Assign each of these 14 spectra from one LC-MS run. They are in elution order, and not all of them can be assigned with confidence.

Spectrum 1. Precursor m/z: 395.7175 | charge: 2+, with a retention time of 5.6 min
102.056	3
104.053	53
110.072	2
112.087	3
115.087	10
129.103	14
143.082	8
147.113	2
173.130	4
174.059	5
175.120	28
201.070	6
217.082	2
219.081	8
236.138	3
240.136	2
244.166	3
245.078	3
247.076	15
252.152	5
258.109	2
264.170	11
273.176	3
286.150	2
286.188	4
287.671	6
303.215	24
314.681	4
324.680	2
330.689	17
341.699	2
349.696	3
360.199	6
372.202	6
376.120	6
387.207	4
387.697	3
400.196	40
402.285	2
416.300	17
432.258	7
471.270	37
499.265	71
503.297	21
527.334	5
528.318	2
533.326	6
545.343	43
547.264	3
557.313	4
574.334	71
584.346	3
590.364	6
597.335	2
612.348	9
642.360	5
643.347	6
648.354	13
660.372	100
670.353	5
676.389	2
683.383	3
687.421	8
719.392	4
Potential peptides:
#1 AADMVRK, 90%
Calculated monoisotopic mass: 789.4167 Da
Precursor mass error: +4.7 ppm
Cleavages seen: 6 of 6
Fragment annotation:
102.056	3	unassigned
104.053	53	Imm-M
110.072	2	unassigned
112.087	3	Imm-R-NH3
115.087	10	a2
129.103	14	y1-H2O
143.082	8	b2
147.113	2	y1
173.130	4	unassigned
174.059	5	unassigned
175.120	28	unassigned
201.070	6	unassigned
217.082	2	unassigned
219.081	8	unassigned
236.138	3	unassigned
240.136	2	unassigned
244.166	3	unassigned
245.078	3	unassigned
247.076	15	unassigned
252.152	5	unassigned
258.109	2	b3
264.170	11	unassigned
273.176	3	unassigned
286.150	2	unassigned
286.188	4	y2-NH3
287.671	6	unassigned
303.215	24	y2
314.681	4	unassigned
324.680	2	y5(2+)
330.689	17	unassigned
341.699	2	unassigned
349.696	3	unassigned
360.199	6	y6(2+)
372.202	6	unassigned
376.120	6	unassigned
387.207	4	precursor-NH3(2+)
387.697	3	unassigned
400.196	40	unassigned
402.285	2	y3
416.300	17	unassigned
432.258	7	unassigned
471.270	37	unassigned
499.265	71	unassigned
503.297	21	unassigned
527.334	5	unassigned
528.318	2	unassigned
533.326	6	y4
545.343	43	unassigned
547.264	3	unassigned
557.313	4	unassigned
574.334	71	unassigned
584.346	3	unassigned
590.364	6	unassigned
597.335	2	unassigned
612.348	9	unassigned
642.360	5	unassigned
643.347	6	unassigned
648.354	13	y5
660.372	100	unassigned
670.353	5	unassigned
676.389	2	unassigned
683.383	3	unassigned
687.421	8	unassigned
719.392	4	y6

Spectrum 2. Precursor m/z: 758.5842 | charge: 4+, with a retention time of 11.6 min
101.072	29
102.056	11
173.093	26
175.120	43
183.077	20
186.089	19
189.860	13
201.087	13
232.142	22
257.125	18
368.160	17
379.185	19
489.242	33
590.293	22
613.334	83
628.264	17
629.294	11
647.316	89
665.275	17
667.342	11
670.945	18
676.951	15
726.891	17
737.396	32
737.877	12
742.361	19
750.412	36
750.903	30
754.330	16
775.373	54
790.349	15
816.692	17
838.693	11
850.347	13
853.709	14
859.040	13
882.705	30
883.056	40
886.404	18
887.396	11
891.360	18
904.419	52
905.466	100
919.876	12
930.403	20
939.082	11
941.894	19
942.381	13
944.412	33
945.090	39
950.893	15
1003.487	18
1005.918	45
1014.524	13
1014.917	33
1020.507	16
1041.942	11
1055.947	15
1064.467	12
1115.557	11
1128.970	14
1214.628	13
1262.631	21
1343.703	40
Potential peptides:
#1 EAGQAQMNKGAGTSAEETTQVEQGTGAEGR with a calcium ion in place of two protons (+37.947 Da); the site is not settled, 40%
Fragment annotation:
101.072	29	Imm-Q
102.056	11	a1
173.093	26	a2
175.120	43	y1
183.077	20	b2-H2O
186.089	19	GQ internal
189.860	13	unassigned
201.087	13	b2
232.142	22	y2
257.125	18	AGQ internal
368.160	17	b4-H2O
379.185	19	y8-H2O(2+)
489.242	33	y5
590.293	22	y6
613.334	83	unassigned
628.264	17	unassigned
629.294	11	y7-H2O
647.316	89	y7
665.275	17	unassigned
667.342	11	unassigned
670.945	18	unassigned
676.951	15	unassigned
726.891	17	unassigned
737.396	32	unassigned
737.877	12	unassigned
742.361	19	unassigned
750.412	36	unassigned
750.903	30	unassigned
754.330	16	precursor-NH3(4+)
775.373	54	y8
790.349	15	unassigned
816.692	17	unassigned
838.693	11	unassigned
850.347	13	unassigned
853.709	14	unassigned
859.040	13	y25(3+)
882.705	30	unassigned
883.056	40	unassigned
886.404	18	y9-H2O
887.396	11	y9-NH3
891.360	18	b18-H2O(2+)
904.419	52	y9
905.466	100	unassigned
919.876	12	unassigned
930.403	20	unassigned
939.082	11	unassigned
941.894	19	b19-H2O(2+)
942.381	13	b19-NH3(2+)
944.412	33	y28(3+)
945.090	39	unassigned
950.893	15	b19(2+)
1003.487	18	y10
1005.918	45	b20-H2O(2+)
1014.524	13	unassigned
1014.917	33	b20(2+)
1020.507	16	unassigned
1041.942	11	unassigned
1055.947	15	b21-NH3(2+)
1064.467	12	b21(2+)
1115.557	11	unassigned
1128.970	14	b22(2+)
1214.628	13	unassigned
1262.631	21	unassigned
1343.703	40	unassigned

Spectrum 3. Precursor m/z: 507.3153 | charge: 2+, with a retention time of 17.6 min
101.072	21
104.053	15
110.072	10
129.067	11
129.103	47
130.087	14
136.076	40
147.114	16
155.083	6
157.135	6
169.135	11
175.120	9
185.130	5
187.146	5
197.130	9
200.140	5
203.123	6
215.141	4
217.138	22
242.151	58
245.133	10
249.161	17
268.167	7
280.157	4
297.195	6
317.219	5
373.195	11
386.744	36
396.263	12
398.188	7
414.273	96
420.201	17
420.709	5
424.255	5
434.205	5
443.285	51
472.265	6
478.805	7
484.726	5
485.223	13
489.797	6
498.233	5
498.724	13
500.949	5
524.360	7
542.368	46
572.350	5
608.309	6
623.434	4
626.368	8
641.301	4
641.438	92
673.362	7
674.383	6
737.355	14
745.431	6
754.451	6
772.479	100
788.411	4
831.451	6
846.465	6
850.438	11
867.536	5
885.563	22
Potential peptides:
#1 GALMVKPGLK, 99%
Calculated monoisotopic mass: 1012.6103 Da
Precursor mass error: +5.6 ppm
Cleavages seen: 8 of 9
Fragment annotation:
101.072	21	a2
104.053	15	Imm-M
110.072	10	unassigned
129.067	11	b2
129.103	47	y1-H2O
130.087	14	y1-NH3
136.076	40	unassigned
147.114	16	y1
155.083	6	PG internal
157.135	6	AL-CO internal
169.135	11	unassigned
175.120	9	unassigned
185.130	5	AL internal
187.146	5	unassigned
197.130	9	unassigned
200.140	5	unassigned
203.123	6	unassigned
215.141	4	unassigned
217.138	22	LM-CO internal
242.151	58	b3
245.133	10	LM internal
249.161	17	unassigned
268.167	7	PGL internal
280.157	4	unassigned
297.195	6	unassigned
317.219	5	y3
373.195	11	b4
386.744	36	y7(2+)
396.263	12	y4-H2O
398.188	7	unassigned
414.273	96	y4
420.201	17	unassigned
420.709	5	unassigned
424.255	5	unassigned
434.205	5	unassigned
443.285	51	y8(2+)
472.265	6	b5
478.805	7	y9(2+)
484.726	5	unassigned
485.223	13	unassigned
489.797	6	unassigned
498.233	5	unassigned
498.724	13	unassigned
500.949	5	unassigned
524.360	7	unassigned
542.368	46	y5
572.350	5	unassigned
608.309	6	unassigned
623.434	4	unassigned
626.368	8	unassigned
641.301	4	unassigned
641.438	92	y6
673.362	7	unassigned
674.383	6	unassigned
737.355	14	unassigned
745.431	6	unassigned
754.451	6	unassigned
772.479	100	y7
788.411	4	unassigned
831.451	6	unassigned
846.465	6	unassigned
850.438	11	unassigned
867.536	5	unassigned
885.563	22	y8

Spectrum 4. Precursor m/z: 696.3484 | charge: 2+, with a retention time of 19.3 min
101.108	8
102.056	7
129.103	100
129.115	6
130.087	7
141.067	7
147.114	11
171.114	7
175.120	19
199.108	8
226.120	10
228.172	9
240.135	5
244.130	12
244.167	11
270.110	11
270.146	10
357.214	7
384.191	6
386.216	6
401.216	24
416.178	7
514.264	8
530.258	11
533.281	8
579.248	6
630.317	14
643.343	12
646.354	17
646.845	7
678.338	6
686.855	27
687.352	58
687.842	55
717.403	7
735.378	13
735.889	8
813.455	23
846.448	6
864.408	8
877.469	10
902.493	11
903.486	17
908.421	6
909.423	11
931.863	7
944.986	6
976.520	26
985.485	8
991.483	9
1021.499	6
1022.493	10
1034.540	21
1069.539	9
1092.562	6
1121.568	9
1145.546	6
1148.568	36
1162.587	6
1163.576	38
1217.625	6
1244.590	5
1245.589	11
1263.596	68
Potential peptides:
#1 KN[+0.9840]GDYGLLEPER, 99%
Calculated monoisotopic mass: 1390.6729 Da
Precursor mass error: +6.7 ppm
Cleavages seen: 8 of 11
Fragment annotation:
101.108	8	a1
102.056	7	Imm-E
129.103	100	unassigned
129.115	6	Imm-R
130.087	7	unassigned
141.067	7	unassigned
147.114	11	unassigned
171.114	7	GL internal
175.120	19	y1
199.108	8	unassigned
226.120	10	b2-H2O
228.172	9	unassigned
240.135	5	unassigned
244.130	12	b2
244.167	11	unassigned
270.110	11	unassigned
270.146	10	unassigned
357.214	7	unassigned
384.191	6	y3-NH3
386.216	6	unassigned
401.216	24	y3
416.178	7	b4
514.264	8	unassigned
530.258	11	y4
533.281	8	unassigned
579.248	6	b5
630.317	14	unassigned
643.343	12	y5
646.354	17	unassigned
646.845	7	unassigned
678.338	6	unassigned
686.855	27	unassigned
687.352	58	precursor-H2O(2+)
687.842	55	precursor-NH3(2+)
717.403	7	unassigned
735.378	13	unassigned
735.889	8	unassigned
813.455	23	y7
846.448	6	unassigned
864.408	8	unassigned
877.469	10	unassigned
902.493	11	unassigned
903.486	17	unassigned
908.421	6	unassigned
909.423	11	unassigned
931.863	7	unassigned
944.986	6	unassigned
976.520	26	y8
985.485	8	unassigned
991.483	9	b9
1021.499	6	unassigned
1022.493	10	unassigned
1034.540	21	unassigned
1069.539	9	unassigned
1092.562	6	unassigned
1121.568	9	unassigned
1145.546	6	unassigned
1148.568	36	y10
1162.587	6	unassigned
1163.576	38	unassigned
1217.625	6	unassigned
1244.590	5	unassigned
1245.589	11	y11-H2O
1263.596	68	y11

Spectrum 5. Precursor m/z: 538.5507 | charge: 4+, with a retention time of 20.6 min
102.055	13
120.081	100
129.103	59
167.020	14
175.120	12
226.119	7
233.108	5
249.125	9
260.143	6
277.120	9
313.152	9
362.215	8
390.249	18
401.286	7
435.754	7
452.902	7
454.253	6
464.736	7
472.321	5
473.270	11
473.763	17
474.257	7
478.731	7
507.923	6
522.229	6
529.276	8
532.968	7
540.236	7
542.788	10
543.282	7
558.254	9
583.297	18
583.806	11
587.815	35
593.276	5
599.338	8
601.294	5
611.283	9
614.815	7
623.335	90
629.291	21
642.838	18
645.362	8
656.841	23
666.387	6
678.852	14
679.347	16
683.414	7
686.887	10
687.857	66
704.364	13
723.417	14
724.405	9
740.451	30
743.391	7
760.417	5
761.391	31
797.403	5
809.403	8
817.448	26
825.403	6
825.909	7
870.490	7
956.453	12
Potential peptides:
#1 LDKPSRPQGEGFVGQT[-18.0106]ALLR, 40%
Fragment annotation:
102.055	13	Imm-E
120.081	100	Imm-F
129.103	59	unassigned
167.020	14	unassigned
175.120	12	y1
226.119	7	unassigned
233.108	5	unassigned
249.125	9	unassigned
260.143	6	unassigned
277.120	9	unassigned
313.152	9	unassigned
362.215	8	y7-NH3(2+)
390.249	18	unassigned
401.286	7	y3
435.754	7	unassigned
452.902	7	unassigned
454.253	6	unassigned
464.736	7	unassigned
472.321	5	y4
473.270	11	unassigned
473.763	17	unassigned
474.257	7	unassigned
478.731	7	unassigned
507.923	6	unassigned
522.229	6	unassigned
529.276	8	unassigned
532.968	7	unassigned
540.236	7	unassigned
542.788	10	unassigned
543.282	7	unassigned
558.254	9	unassigned
583.297	18	b11(2+)
583.806	11	unassigned
587.815	35	unassigned
593.276	5	unassigned
599.338	8	unassigned
601.294	5	unassigned
611.283	9	unassigned
614.815	7	unassigned
623.335	90	unassigned
629.291	21	unassigned
642.838	18	unassigned
645.362	8	unassigned
656.841	23	b12(2+)
666.387	6	y6-NH3
678.852	14	unassigned
679.347	16	unassigned
683.414	7	y6
686.887	10	unassigned
687.857	66	unassigned
704.364	13	unassigned
723.417	14	y7-NH3
724.405	9	unassigned
740.451	30	y7
743.391	7	unassigned
760.417	5	unassigned
761.391	31	unassigned
797.403	5	unassigned
809.403	8	unassigned
817.448	26	unassigned
825.403	6	unassigned
825.909	7	unassigned
870.490	7	unassigned
956.453	12	unassigned

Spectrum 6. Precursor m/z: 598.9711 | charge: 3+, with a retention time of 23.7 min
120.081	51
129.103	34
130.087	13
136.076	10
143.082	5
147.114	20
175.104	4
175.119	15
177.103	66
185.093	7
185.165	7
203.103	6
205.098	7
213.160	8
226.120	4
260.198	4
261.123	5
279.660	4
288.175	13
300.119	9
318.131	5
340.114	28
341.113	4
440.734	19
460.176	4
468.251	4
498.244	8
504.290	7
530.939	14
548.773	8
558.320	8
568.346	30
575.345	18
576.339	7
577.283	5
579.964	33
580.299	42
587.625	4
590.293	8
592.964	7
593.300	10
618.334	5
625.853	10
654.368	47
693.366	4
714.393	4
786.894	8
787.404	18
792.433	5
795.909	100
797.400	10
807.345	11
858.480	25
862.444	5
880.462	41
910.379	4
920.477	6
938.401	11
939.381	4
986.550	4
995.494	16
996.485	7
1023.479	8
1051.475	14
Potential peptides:
#1 GFN[-17.0265]GEGDKYLGVPFRR, 40%
Fragment annotation:
120.081	51	Imm-F
129.103	34	unassigned
130.087	13	unassigned
136.076	10	Imm-Y
143.082	5	unassigned
147.114	20	unassigned
175.104	4	unassigned
175.119	15	y1
177.103	66	a2
185.093	7	unassigned
185.165	7	unassigned
203.103	6	unassigned
205.098	7	b2
213.160	8	unassigned
226.120	4	unassigned
260.198	4	unassigned
261.123	5	unassigned
279.660	4	y4-NH3(2+)
288.175	13	y4(2+)
300.119	9	unassigned
318.131	5	unassigned
340.114	28	unassigned
341.113	4	N[-17.0265]GEG internal
440.734	19	unassigned
460.176	4	unassigned
468.251	4	unassigned
498.244	8	unassigned
504.290	7	y8(2+)
530.939	14	y14(3+)
548.773	8	unassigned
558.320	8	y4-NH3
568.346	30	y9(2+)
575.345	18	y4
576.339	7	unassigned
577.283	5	unassigned
579.964	33	y15(3+)
580.299	42	y15(3+) iso1
587.625	4	unassigned
590.293	8	unassigned
592.964	7	precursor-H2O(3+)
593.300	10	precursor-NH3(3+)
618.334	5	unassigned
625.853	10	y10(2+)
654.368	47	y11(2+)
693.366	4	unassigned
714.393	4	unassigned
786.894	8	y14-H2O(2+)
787.404	18	y14-NH3(2+)
792.433	5	unassigned
795.909	100	y14(2+)
797.400	10	unassigned
807.345	11	unassigned
858.480	25	unassigned
862.444	5	unassigned
880.462	41	unassigned
910.379	4	unassigned
920.477	6	unassigned
938.401	11	unassigned
939.381	4	unassigned
986.550	4	unassigned
995.494	16	unassigned
996.485	7	unassigned
1023.479	8	unassigned
1051.475	14	unassigned

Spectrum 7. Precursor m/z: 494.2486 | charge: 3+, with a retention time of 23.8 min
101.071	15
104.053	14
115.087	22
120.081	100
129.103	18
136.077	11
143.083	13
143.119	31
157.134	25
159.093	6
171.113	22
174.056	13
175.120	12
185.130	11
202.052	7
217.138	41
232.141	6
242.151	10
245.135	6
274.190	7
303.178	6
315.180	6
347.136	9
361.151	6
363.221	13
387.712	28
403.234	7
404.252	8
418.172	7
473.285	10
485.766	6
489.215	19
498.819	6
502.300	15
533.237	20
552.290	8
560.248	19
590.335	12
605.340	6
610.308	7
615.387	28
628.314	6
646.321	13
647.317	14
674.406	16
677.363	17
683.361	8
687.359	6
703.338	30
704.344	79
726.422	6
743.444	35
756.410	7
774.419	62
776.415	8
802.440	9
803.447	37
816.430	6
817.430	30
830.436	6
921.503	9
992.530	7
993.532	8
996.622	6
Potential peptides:
#1 AAW[+31.9898]QAFPSWKEK, 90%
Calculated monoisotopic mass: 1479.7147 Da
Precursor mass error: +6.3 ppm
Cleavages seen: 8 of 11
Fragment annotation:
101.071	15	Imm-Q
104.053	14	unassigned
115.087	22	a2
120.081	100	Imm-F
129.103	18	y1-H2O
136.077	11	unassigned
143.083	13	b2
143.119	31	unassigned
157.134	25	unassigned
159.093	6	Imm-W
171.113	22	unassigned
174.056	13	unassigned
175.120	12	unassigned
185.130	11	unassigned
202.052	7	unassigned
217.138	41	unassigned
232.141	6	unassigned
242.151	10	unassigned
245.135	6	unassigned
274.190	7	unassigned
303.178	6	unassigned
315.180	6	unassigned
347.136	9	unassigned
361.151	6	b3
363.221	13	unassigned
387.712	28	y6(2+)
403.234	7	unassigned
404.252	8	y3
418.172	7	AW[+31.9898]Q internal
473.285	10	unassigned
485.766	6	unassigned
489.215	19	b4
498.819	6	unassigned
502.300	15	unassigned
533.237	20	unassigned
552.290	8	y9-NH3(2+)
560.248	19	b5
590.335	12	y4
605.340	6	unassigned
610.308	7	unassigned
615.387	28	unassigned
628.314	6	PSWKE internal
646.321	13	unassigned
647.317	14	unassigned
674.406	16	unassigned
677.363	17	y5
683.361	8	unassigned
687.359	6	unassigned
703.338	30	unassigned
704.344	79	unassigned
726.422	6	unassigned
743.444	35	unassigned
756.410	7	y6-H2O
774.419	62	y6
776.415	8	unassigned
802.440	9	unassigned
803.447	37	unassigned
816.430	6	unassigned
817.430	30	unassigned
830.436	6	unassigned
921.503	9	unassigned
992.530	7	y8
993.532	8	y8 iso1
996.622	6	unassigned

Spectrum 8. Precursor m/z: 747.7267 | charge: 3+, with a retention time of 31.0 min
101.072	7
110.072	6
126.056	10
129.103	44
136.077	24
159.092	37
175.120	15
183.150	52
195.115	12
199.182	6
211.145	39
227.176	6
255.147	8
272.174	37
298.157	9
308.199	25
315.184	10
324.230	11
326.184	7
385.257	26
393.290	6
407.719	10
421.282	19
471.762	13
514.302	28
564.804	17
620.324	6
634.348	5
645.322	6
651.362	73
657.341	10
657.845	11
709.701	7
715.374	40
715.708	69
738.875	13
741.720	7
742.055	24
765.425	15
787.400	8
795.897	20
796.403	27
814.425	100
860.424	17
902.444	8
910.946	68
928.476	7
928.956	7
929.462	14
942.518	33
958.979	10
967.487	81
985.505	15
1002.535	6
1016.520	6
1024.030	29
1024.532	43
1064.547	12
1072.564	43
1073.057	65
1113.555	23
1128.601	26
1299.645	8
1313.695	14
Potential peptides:
#1 PPIITENYGQWKYHEIPR, 99%
Calculated monoisotopic mass: 2240.1378 Da
Precursor mass error: +9.1 ppm
Cleavages seen: 16 of 17
Fragment annotation:
101.072	7	Imm-Q
110.072	6	Imm-H
126.056	10	unassigned
129.103	44	unassigned
136.077	24	Imm-Y
159.092	37	Imm-W
175.120	15	y1
183.150	52	PI-CO internal
195.115	12	b2
199.182	6	II-CO internal
211.145	39	PI internal
227.176	6	II internal
255.147	8	y2-NH3
272.174	37	y2
298.157	9	unassigned
308.199	25	b3
315.184	10	WK internal
324.230	11	PII internal
326.184	7	y5(2+)
385.257	26	y3
393.290	6	a4
407.719	10	y6(2+)
421.282	19	b4
471.762	13	y7(2+)
514.302	28	y4
564.804	17	y8(2+)
620.324	6	y9-NH3(2+)
634.348	5	unassigned
645.322	6	unassigned
651.362	73	y5
657.341	10	y10(2+)
657.845	11	y10(2+) iso1
709.701	7	unassigned
715.374	40	y17(3+)
715.708	69	y17(3+) iso1
738.875	13	y11(2+)
741.720	7	precursor-H2O(3+)
742.055	24	precursor-NH3(3+)
765.425	15	b7
787.400	8	b13-NH3(2+)
795.897	20	b13(2+)
796.403	27	y6-H2O
814.425	100	y6
860.424	17	y13(2+)
902.444	8	y14-NH3(2+)
910.946	68	y14(2+)
928.476	7	b8
928.956	7	b15(2+)
929.462	14	b15(2+) iso1
942.518	33	y7
958.979	10	y15-NH3(2+)
967.487	81	y15(2+)
985.505	15	b9
1002.535	6	unassigned
1016.520	6	unassigned
1024.030	29	y16(2+)
1024.532	43	y16(2+) iso1
1064.547	12	unassigned
1072.564	43	y17(2+)
1073.057	65	y17(2+) iso1
1113.555	23	b10
1128.601	26	y8
1299.645	8	b11
1313.695	14	y10

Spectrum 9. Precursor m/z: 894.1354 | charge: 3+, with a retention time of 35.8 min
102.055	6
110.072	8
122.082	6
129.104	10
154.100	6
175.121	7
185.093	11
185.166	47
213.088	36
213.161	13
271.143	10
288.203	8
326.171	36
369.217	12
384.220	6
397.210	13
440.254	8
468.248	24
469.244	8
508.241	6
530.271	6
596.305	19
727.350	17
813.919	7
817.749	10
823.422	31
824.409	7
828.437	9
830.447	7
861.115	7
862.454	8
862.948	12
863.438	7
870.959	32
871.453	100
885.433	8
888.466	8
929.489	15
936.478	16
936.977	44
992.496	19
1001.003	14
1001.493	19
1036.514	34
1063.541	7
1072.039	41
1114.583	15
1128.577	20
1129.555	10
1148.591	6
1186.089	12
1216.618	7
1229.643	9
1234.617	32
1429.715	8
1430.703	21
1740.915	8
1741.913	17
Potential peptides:
#1 VIPDLAAQMPTISNN[+0.9840]GKTYTFELR, 95%
Calculated monoisotopic mass: 2679.3578 Da
Precursor mass error: +9.9 ppm
Cleavages seen: 16 of 23
Fragment annotation:
102.055	6	Imm-E
110.072	8	unassigned
122.082	6	unassigned
129.104	10	unassigned
154.100	6	unassigned
175.121	7	y1
185.093	11	PD-CO internal
185.166	47	a2
213.088	36	PD internal
213.161	13	b2
271.143	10	AAQ internal
288.203	8	y2
326.171	36	IPD internal
369.217	12	unassigned
384.220	6	unassigned
397.210	13	PDLA internal
440.254	8	unassigned
468.248	24	PDLAA internal
469.244	8	unassigned
508.241	6	unassigned
530.271	6	unassigned
596.305	19	PDLAAQ internal
727.350	17	unassigned
813.919	7	y14-H2O(2+)
817.749	10	unassigned
823.422	31	y22(3+)
824.409	7	unassigned
828.437	9	y6
830.447	7	unassigned
861.115	7	y23(3+)
862.454	8	y15-H2O(2+)
862.948	12	y15-NH3(2+)
863.438	7	unassigned
870.959	32	unassigned
871.453	100	y15(2+)
885.433	8	unassigned
888.466	8	precursor-NH3(3+)
929.489	15	y7
936.478	16	unassigned
936.977	44	y16(2+)
992.496	19	y17-NH3(2+)
1001.003	14	y17(2+)
1001.493	19	unassigned
1036.514	34	y18(2+)
1063.541	7	y19-NH3(2+)
1072.039	41	y19(2+)
1114.583	15	y9
1128.577	20	y20(2+)
1129.555	10	unassigned
1148.591	6	unassigned
1186.089	12	y21(2+)
1216.618	7	unassigned
1229.643	9	y10
1234.617	32	y22(2+)
1429.715	8	unassigned
1430.703	21	y12
1740.915	8	unassigned
1741.913	17	y15

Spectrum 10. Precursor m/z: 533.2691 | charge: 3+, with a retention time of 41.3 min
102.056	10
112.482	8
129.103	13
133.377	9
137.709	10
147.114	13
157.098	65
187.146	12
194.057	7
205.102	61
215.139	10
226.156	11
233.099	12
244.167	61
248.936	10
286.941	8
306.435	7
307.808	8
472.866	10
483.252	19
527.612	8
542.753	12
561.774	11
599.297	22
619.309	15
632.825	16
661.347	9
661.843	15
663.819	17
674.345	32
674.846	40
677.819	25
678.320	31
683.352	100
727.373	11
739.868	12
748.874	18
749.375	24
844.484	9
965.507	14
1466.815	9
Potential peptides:
#1 TMTLADLGLSALEPK, carrying a calcium ion in place of two protons (+37.947 Da) at an undetermined site, 40%
Fragment annotation:
102.056	10	unassigned
112.482	8	unassigned
129.103	13	y1-H2O
133.377	9	unassigned
137.709	10	unassigned
147.114	13	y1
157.098	65	unassigned
187.146	12	TL-CO internal
194.057	7	unassigned
205.102	61	a2
215.139	10	TL internal
226.156	11	y2-H2O
233.099	12	b2
244.167	61	y2
248.936	10	unassigned
286.941	8	unassigned
306.435	7	unassigned
307.808	8	unassigned
472.866	10	unassigned
483.252	19	y9(2+)
527.612	8	unassigned
542.753	12	unassigned
561.774	11	unassigned
599.297	22	unassigned
619.309	15	unassigned
632.825	16	y12(2+)
661.347	9	unassigned
661.843	15	unassigned
663.819	17	unassigned
674.345	32	y13-H2O(2+)
674.846	40	y13-NH3(2+)
677.819	25	unassigned
678.320	31	unassigned
683.352	100	y13(2+)
727.373	11	unassigned
739.868	12	y14-H2O(2+)
748.874	18	y14(2+)
749.375	24	y14(2+) iso1
844.484	9	unassigned
965.507	14	y9
1466.815	9	unassigned

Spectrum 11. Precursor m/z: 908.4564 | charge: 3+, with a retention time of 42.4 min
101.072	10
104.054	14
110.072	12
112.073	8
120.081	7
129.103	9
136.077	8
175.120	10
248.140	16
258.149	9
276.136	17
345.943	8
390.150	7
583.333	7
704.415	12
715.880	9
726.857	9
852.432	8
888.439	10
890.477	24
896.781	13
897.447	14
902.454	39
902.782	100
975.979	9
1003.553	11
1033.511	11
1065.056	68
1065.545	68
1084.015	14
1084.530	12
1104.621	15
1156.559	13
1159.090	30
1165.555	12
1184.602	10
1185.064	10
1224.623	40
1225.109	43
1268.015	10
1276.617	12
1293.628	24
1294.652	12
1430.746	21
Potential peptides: no confident match

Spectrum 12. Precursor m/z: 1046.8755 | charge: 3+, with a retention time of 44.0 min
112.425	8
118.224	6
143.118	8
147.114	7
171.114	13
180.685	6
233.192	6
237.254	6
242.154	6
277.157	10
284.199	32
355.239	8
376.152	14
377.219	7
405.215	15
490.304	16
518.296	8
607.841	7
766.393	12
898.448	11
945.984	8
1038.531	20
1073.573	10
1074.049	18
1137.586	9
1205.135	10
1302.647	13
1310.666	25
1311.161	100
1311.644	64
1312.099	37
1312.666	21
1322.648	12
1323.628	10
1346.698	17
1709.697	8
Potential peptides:
#1 GILYAPDYVANAGGLIQVADELQ[+0.9840]GYNKER, 45%
#2 GILYAPDYVANAGGLIQ[+0.9840]VADELQGYNKER, 30%
#3 GILYAPDYVAN[+0.9840]AGGLIQVADELQGYNKER, 5%
Fragment annotation, assuming the first:
112.425	8	unassigned
118.224	6	unassigned
143.118	8	a2
147.114	7	unassigned
171.114	13	b2
180.685	6	unassigned
233.192	6	unassigned
237.254	6	unassigned
242.154	6	IQ internal
277.157	10	LY internal
284.199	32	b3
355.239	8	LIQ internal
376.152	14	PDY internal
377.219	7	unassigned
405.215	15	unassigned
490.304	16	a5
518.296	8	b5
607.841	7	unassigned
766.393	12	y6
898.448	11	unassigned
945.984	8	y17(2+)
1038.531	20	y19(2+)
1073.573	10	unassigned
1074.049	18	y20(2+)
1137.586	9	unassigned
1205.135	10	unassigned
1302.647	13	y24-NH3(2+)
1310.666	25	unassigned
1311.161	100	y24(2+)
1311.644	64	unassigned
1312.099	37	unassigned
1312.666	21	unassigned
1322.648	12	unassigned
1323.628	10	y11
1346.698	17	unassigned
1709.697	8	unassigned

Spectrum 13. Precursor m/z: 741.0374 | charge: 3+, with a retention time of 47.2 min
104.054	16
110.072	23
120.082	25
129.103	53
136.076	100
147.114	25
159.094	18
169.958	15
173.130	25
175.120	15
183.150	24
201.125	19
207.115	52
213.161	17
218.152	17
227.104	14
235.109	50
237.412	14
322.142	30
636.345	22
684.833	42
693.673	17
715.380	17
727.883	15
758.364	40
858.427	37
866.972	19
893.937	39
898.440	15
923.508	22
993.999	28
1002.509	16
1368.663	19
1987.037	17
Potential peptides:
#1 YASLATVFPDAADQLFEAAAK with a sodium ion in place of a proton (+21.982 Da); the site is not settled, 40%
Fragment annotation:
104.054	16	unassigned
110.072	23	unassigned
120.082	25	Imm-F
129.103	53	y1-H2O
136.076	100	Imm-Y
147.114	25	y1
159.094	18	unassigned
169.958	15	unassigned
173.130	25	unassigned
175.120	15	unassigned
183.150	24	unassigned
201.125	19	y2-NH3
207.115	52	a2
213.161	17	unassigned
218.152	17	y2
227.104	14	unassigned
235.109	50	b2
237.412	14	unassigned
322.142	30	b3
636.345	22	y6
684.833	42	y13(2+)
693.673	17	unassigned
715.380	17	unassigned
727.883	15	unassigned
758.364	40	y14(2+)
858.427	37	y16(2+)
866.972	19	unassigned
893.937	39	y17(2+)
898.440	15	unassigned
923.508	22	unassigned
993.999	28	y19(2+)
1002.509	16	unassigned
1368.663	19	y13
1987.037	17	unassigned

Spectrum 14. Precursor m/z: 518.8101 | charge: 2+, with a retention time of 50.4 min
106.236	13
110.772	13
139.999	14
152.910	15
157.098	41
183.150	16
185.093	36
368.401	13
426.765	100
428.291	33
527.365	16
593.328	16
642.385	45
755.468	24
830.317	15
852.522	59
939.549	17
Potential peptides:
#1 PSPLDVPAIK, 99%
Calculated monoisotopic mass: 1035.5964 Da
Precursor mass error: +8.9 ppm
Cleavages seen: 6 of 9
Fragment annotation:
106.236	13	unassigned
110.772	13	unassigned
139.999	14	unassigned
152.910	15	unassigned
157.098	41	a2
183.150	16	unassigned
185.093	36	b2
368.401	13	unassigned
426.765	100	y8(2+)
428.291	33	y4
527.365	16	y5
593.328	16	PLDVPA internal
642.385	45	y6
755.468	24	y7
830.317	15	unassigned
852.522	59	y8
939.549	17	y9

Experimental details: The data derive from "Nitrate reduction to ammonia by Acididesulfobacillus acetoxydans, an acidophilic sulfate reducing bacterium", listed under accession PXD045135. The analysed material came from Acididesulfobacillus acetoxydans. Conditions of this sample: strain: DSM 29876; material: cells; medium: anoxic basal medium with glycerol and yeast extract; time: mid-exponential phase; treatment: nitrate as electron acceptor (20 mM nitrate). Proteins were cut into peptides with trypsin. Instrument: Orbitrap Exploris 480; fragmentation: HCD.